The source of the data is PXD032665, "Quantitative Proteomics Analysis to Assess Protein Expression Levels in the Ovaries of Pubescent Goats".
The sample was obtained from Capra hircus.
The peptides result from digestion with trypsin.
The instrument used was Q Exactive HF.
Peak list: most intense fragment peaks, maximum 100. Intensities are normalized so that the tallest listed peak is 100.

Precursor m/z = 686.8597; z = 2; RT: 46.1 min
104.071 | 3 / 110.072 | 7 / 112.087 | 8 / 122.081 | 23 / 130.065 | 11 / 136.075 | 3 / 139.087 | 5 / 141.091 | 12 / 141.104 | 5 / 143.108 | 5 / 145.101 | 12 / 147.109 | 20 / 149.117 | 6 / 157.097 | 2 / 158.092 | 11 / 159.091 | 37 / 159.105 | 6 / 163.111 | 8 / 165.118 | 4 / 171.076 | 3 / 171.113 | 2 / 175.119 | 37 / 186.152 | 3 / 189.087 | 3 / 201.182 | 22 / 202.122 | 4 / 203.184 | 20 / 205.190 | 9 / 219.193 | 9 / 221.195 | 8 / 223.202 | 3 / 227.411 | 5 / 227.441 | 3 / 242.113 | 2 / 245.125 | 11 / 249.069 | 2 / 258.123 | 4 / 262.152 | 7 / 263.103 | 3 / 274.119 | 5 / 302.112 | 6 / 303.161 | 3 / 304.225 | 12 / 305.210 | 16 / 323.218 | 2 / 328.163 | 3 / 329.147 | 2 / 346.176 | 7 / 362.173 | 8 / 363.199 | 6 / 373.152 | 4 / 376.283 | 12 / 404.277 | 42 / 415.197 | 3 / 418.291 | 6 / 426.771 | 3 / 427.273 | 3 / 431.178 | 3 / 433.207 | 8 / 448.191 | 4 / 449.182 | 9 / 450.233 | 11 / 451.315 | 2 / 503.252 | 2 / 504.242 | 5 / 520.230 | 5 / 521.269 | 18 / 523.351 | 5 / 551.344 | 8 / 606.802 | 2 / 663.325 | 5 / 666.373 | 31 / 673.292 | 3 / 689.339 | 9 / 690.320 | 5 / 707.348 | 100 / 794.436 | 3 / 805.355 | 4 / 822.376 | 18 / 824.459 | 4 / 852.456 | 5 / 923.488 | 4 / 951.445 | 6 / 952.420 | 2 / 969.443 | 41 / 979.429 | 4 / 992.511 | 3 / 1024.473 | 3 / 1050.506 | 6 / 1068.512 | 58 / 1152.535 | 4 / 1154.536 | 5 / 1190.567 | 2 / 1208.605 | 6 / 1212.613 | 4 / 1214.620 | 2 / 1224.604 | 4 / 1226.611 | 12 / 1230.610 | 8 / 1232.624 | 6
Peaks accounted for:
m/z 707.348: y6
m/z 404.277: b1
m/z 969.443: y8
m/z 175.119: y1
m/z 159.091: immonium W
m/z 666.373: b3
m/z 521.269: y5
m/z 822.376: y7
m/z 376.283: a1
m/z 245.125: y2-17
m/z 158.092: y1-17
m/z 450.233: y4
m/z 449.182: internal FDW
m/z 689.339: y6-18
m/z 433.207: y4-17
m/z 112.087: immonium R-17
m/z 262.152: y2
m/z 346.176: y3-17
m/z 302.112: internal DW
m/z 363.199: y3
m/z 852.456: b4
m/z 690.320: y6-17
m/z 274.119: internal DW-28
m/z 523.351: a2
m/z 504.242: y5-17
m/z 258.123: internal WA
m/z 824.459: a4
m/z 923.488: b5
m/z 805.355: y7-17
m/z 373.152: internal DWA
m/z 992.511: b6-18
m/z 263.103: internal FD
m/z 171.076: internal ST-18
m/z 189.087: internal ST
m/z 952.420: y8-17
Peptide: [+304.2054]-VFDWASTSR (very high)
Modified residues: an iTRAQ 8-plex tag on the N-terminus; Molecular formula: C55[13C]7H93N16[15N]O18; Calculated monoisotopic mass: 1371.7090 Da; Precursor error: -3.0 ppm; Share of listed intensity explained: 52%; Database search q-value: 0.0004; Precursor neutral mass: 1371.705 Da; Residues the ladder does not order: none